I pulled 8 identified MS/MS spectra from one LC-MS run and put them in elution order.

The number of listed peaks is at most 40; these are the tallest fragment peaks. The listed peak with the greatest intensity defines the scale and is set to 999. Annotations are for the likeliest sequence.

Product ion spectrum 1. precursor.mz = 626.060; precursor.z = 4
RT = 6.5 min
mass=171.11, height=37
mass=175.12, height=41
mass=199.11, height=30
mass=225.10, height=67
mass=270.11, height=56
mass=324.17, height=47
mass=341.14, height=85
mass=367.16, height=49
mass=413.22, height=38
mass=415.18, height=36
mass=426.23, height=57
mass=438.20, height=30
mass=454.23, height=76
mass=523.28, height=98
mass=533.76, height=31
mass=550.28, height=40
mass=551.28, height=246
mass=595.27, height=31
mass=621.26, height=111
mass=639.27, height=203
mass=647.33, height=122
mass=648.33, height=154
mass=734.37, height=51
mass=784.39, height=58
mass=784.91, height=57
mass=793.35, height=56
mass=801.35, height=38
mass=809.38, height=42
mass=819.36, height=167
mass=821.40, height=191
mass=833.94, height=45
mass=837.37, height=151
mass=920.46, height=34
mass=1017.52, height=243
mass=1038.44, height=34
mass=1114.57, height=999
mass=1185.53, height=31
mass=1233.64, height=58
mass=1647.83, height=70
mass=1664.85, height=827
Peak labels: 175.12 (y1), 413.22 (y3), 550.28 (y4), 647.33 (y5), 324.17 (y5(2+)), 734.37 (y6), 821.40 (y7), 920.46 (y8), 1017.52 (y9), 1114.57 (y10), 784.39 (y15(2+)), 1664.85 (y16), 225.10 (b2), 639.27 (b6), 837.37 (b8), 1647.83 (y16-NH3), 621.26 (b6-H2O), 819.36 (b8-H2O), 809.38 (a8), 171.11 (internal-PT-CO), 199.11 (internal-PT), 270.11 (internal-PGD), 341.14 (internal-PGDA), 367.16 (internal-PPGD), 415.18 (internal-PTSE), 438.20 (internal-PPGDA), 454.23 (internal-PGDAL), 551.28 (internal-PPGDAL)
Candidate peptides:
  HSPTSEPTPPGDALPPVSSPHTHR | near certain
Measured neutral mass: 2500.211 Da

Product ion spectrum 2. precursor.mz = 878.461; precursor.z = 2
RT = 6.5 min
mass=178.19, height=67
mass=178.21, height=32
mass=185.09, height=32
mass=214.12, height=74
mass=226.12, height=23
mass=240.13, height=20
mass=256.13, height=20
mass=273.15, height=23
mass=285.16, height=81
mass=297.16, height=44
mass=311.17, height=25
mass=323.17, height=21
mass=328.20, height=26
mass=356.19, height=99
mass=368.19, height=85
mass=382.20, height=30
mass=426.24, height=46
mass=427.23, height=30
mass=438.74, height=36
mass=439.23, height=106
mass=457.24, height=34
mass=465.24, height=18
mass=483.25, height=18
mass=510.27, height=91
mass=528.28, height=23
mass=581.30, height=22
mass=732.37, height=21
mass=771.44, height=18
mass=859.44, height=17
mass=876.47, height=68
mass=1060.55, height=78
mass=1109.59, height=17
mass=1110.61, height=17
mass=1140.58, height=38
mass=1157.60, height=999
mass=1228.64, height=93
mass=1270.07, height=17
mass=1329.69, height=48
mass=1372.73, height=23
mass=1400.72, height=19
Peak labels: 426.24 (y4), 876.47 (y9), 1060.55 (y11), 1157.60 (y12), 1228.64 (y13), 1329.69 (y14), 1400.72 (y15), 214.12 (b3), 285.16 (b4), 356.19 (b5), 427.23 (b6), 528.28 (b7), 859.44 (y9-NH3), 1140.58 (y12-NH3), 510.27 (b7-H2O), 581.30 (b8-H2O), 328.20 (a5), 185.09 (internal-PS), 226.12 (internal-QP), 297.16 (internal-PAQ), 323.17 (internal-PGPA)
Candidate peptides:
  AAAAAATAPPSPGPAQPGPR | very likely
Measured neutral mass: 1754.907 Da

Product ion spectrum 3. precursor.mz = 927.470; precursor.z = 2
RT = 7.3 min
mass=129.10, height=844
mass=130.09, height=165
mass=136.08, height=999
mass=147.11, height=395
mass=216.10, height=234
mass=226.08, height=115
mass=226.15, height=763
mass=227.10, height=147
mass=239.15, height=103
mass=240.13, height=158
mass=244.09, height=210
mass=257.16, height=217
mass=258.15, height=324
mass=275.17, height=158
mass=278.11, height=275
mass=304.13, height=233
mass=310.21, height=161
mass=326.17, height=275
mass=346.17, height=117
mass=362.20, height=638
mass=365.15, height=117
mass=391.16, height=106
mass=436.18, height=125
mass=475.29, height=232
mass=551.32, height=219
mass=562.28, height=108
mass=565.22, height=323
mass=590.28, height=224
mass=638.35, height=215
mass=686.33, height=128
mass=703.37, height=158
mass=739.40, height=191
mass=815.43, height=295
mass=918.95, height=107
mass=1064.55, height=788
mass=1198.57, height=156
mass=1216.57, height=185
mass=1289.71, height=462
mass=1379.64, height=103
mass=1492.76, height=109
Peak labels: 147.11 (y1), 275.17 (y2), 362.20 (y3), 475.29 (y4), 638.35 (y5), 739.40 (y6), 1064.55 (y9), 1289.71 (y11), 436.18 (b4), 565.22 (b5), 1216.57 (b11), 1379.64 (b12), 129.10 (y1-H2O), 130.09 (y1-NH3), 257.16 (y2-H2O), 258.15 (y2-NH3), 304.13 (b3-H2O), 1198.57 (b11-H2O), 918.95 (p-NH3(2+)), 216.10 (internal-SQ), 226.08 (internal-NE-H2O), 226.15 (internal-PK), 227.10 (internal-EP), 244.09 (internal-NE), 278.11 (internal-YN), 326.17 (internal-PEV), 551.32 (internal-PKPEV), 590.28 (internal-PEVTY), 136.08 (Y immonium)
Candidate peptides:
  ASYNEPKPEVTYISQK | near certain
Measured neutral mass: 1852.925 Da

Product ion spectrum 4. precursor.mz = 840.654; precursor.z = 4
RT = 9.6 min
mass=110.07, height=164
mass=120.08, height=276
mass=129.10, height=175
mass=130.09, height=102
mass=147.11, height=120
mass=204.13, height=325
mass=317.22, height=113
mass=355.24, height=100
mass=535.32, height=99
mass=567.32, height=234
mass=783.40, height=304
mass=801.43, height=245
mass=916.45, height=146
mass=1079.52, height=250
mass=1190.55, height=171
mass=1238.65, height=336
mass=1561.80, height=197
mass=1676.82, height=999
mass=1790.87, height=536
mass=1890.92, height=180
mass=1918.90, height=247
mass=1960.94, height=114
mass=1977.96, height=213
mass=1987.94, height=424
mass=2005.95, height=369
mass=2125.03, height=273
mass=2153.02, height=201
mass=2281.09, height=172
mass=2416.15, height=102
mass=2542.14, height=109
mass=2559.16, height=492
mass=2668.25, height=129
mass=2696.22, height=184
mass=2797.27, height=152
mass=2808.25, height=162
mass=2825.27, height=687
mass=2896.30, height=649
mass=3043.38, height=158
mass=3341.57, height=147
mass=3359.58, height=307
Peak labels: 147.11 (y1), 204.13 (y2), 317.22 (y3), 535.32 (y5), 801.43 (y7), 916.45 (y8), 1079.52 (y9), 355.24 (b3), 567.32 (b5), 783.40 (b7), 1238.65 (b11), 1561.80 (b14), 1676.82 (b15), 1790.87 (b16), 2005.95 (b18), 2153.02 (b19), 2281.09 (b20), 2559.16 (b22), 2696.22 (b23), 2825.27 (b24), 2896.30 (b25), 3043.38 (b26), 129.10 (y1-H2O), 130.09 (y1-NH3), 1190.55 (y10-NH3), 1987.94 (b18-H2O), 2542.14 (b22-NH3), 2808.25 (b24-NH3), 1977.96 (a18), 2125.03 (a19), 2668.25 (a23), 2797.27 (a24), 3359.58 (p), 110.07 (H immonium), 120.08 (F immonium)
Candidate peptides:
  VVRPDSELGERPPEDNQSFQYDHEAFLGK | near certain
Measured neutral mass: 3358.587 Da

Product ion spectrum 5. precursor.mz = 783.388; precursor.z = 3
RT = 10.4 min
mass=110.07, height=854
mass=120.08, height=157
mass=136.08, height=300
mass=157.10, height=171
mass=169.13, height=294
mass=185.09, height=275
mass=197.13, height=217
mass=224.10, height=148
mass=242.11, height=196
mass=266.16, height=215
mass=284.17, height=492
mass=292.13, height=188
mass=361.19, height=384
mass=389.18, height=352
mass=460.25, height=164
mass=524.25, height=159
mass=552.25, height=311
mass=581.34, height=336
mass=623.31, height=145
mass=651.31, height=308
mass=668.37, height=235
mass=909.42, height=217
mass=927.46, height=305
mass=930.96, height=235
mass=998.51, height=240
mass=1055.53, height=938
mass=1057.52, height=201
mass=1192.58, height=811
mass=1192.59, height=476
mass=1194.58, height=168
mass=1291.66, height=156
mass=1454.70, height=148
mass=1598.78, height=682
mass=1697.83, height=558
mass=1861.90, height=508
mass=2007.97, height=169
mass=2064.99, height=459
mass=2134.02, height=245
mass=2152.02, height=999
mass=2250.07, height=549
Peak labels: 284.17 (y2), 581.34 (y5), 668.37 (y6), 927.46 (y8), 998.51 (y9), 1055.53 (y10), 1192.59 (y11), 1291.66 (y12), 1454.70 (y13), 1598.78 (y15), 1697.83 (y16), 930.96 (y17(2+)), 2007.97 (y18), 2152.02 (y20), 197.13 (b2), 651.31 (b6), 2064.99 (b20), 266.16 (y2-H2O), 2134.02 (y20-H2O), 169.13 (a2), 623.31 (a6), 157.10 (internal-VG), 185.09 (internal-PS), 224.10 (internal-PSG-H2O), 242.11 (internal-PSG), 292.13 (internal-SGF), 389.18 (internal-PSGF), 552.25 (internal-PSGFY), 110.07 (H immonium), 120.08 (F immonium), 136.08 (Y immonium)
Candidate peptides:
  VPSGFYVGSYVHGAMQSPSLHK | near certain
Measured neutral mass: 2347.142 Da

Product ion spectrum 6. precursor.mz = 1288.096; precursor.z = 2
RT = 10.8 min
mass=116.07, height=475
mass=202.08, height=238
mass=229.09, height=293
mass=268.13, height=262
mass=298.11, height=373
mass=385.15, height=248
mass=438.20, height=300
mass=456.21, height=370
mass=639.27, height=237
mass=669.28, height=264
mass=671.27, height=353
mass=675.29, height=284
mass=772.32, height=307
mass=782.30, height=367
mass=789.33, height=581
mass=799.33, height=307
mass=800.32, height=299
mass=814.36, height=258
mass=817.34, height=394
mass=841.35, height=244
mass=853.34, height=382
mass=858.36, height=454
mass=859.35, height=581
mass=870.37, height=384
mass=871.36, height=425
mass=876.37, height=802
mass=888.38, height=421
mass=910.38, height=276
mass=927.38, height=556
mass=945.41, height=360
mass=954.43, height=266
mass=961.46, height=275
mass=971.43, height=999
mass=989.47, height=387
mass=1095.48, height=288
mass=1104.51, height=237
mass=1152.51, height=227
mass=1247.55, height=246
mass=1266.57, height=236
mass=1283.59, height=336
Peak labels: 116.07 (y1), 1104.51 (y11), 229.09 (b3), 817.34 (b10), 888.38 (b11), 945.41 (b12), 1283.59 (b16), 671.27 (b9-H2O), 799.33 (b10-H2O), 800.32 (b10-NH3), 870.37 (b11-H2O), 871.36 (b11-NH3), 927.38 (b12-H2O), 1095.48 (b14-H2O), 1152.51 (b15-H2O), 1266.57 (b16-NH3), 202.08 (internal-SN)
Candidate peptides:
  GGNTGTSGGQAGPAGLSTPSTSTSNNSLP | very likely
Measured neutral mass: 2574.177 Da

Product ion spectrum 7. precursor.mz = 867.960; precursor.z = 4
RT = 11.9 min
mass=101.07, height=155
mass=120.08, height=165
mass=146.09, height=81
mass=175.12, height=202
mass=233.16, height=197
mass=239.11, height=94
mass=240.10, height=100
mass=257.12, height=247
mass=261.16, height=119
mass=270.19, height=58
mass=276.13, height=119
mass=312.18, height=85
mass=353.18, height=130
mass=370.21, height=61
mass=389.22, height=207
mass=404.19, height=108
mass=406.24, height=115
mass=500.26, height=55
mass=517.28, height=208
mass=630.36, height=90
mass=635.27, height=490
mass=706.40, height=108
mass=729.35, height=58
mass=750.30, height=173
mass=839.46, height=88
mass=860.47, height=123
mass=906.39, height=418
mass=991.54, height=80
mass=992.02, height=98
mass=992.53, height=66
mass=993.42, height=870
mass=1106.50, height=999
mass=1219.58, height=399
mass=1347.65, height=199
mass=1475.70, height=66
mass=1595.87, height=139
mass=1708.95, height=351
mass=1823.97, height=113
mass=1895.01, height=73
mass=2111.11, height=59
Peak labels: 175.12 (y1), 839.46 (y8), 1595.87 (y15), 1708.95 (y16), 1823.97 (y17), 1895.01 (y18), 270.19 (b2), 706.40 (b8), 860.47 (b10), 353.18 (internal-PGPT), 101.07 (Q immonium), 120.08 (F immonium)
Candidate peptides:
  RIPGAGPGPGPGPTFQSADLGPTLMTRPGQPALTR | very likely
Measured neutral mass: 3467.811 Da

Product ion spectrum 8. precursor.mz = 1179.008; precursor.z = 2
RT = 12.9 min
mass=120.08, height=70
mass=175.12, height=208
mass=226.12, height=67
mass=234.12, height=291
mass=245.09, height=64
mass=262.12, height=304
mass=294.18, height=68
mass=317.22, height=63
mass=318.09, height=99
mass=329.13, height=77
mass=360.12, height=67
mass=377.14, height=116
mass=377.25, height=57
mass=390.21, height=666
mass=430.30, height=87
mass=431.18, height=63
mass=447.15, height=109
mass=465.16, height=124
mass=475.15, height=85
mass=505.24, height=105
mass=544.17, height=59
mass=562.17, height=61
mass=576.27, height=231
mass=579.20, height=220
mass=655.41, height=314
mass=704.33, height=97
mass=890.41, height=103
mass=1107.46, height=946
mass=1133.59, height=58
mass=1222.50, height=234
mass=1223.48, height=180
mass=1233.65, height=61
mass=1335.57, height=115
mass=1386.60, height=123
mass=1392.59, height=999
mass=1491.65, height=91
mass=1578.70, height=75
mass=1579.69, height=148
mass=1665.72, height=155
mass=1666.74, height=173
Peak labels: 175.12 (y1), 390.21 (y3), 505.24 (y4), 576.27 (y5), 704.33 (y6), 890.41 (y7), 1107.46 (y9), 1222.50 (y10), 1335.57 (y11), 1392.59 (y12), 1491.65 (y13), 1578.70 (y14), 1665.72 (y15), 262.12 (b2), 377.14 (b3), 579.20 (b5), 245.09 (b2-NH3), 360.12 (b3-NH3), 447.15 (b4-NH3), 562.17 (b5-NH3), 234.12 (a2), 318.09 (internal-DSD), 431.18 (internal-DSDI), 465.16 (internal-FDSD), 120.08 (F immonium)
Candidate peptides:
  NFDSDISSVGIDGC(+57.02)WQADSQR | near certain
Measured neutral mass: 2356.001 Da

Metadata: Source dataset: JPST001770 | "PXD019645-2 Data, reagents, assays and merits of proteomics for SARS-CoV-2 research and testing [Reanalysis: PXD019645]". Protease for the digest: trypsin. Spectra were acquired on Orbitrap Fusion Lumos.